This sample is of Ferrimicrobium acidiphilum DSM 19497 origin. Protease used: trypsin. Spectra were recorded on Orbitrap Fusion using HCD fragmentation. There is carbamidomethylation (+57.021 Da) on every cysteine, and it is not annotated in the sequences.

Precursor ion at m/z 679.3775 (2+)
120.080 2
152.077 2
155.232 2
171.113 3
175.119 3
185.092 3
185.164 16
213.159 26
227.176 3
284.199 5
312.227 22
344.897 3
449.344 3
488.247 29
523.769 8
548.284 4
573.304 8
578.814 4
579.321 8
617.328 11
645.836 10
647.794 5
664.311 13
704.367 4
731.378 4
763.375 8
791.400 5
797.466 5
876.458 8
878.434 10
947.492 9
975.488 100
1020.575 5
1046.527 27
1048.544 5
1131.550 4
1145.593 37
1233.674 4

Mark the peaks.
120.080: imm(F)
171.113: int VA
185.092: int PS
185.164: a2
213.159: b2
312.227: b3
488.247: y9++
523.769: y10++
548.284: y4
573.304: y11++
704.367: y6
791.400: y7
878.434: y8
975.488: y9
1046.527: y10
1145.593: y11

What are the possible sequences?
1. LVVAPSSGVFRPE 99%

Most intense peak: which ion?
m/z 975.488: y9, the last 9 residues (PSSGVFRPE), charge 1+.

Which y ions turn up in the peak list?
y4, y6, y7, y8, y9, y10 and y11.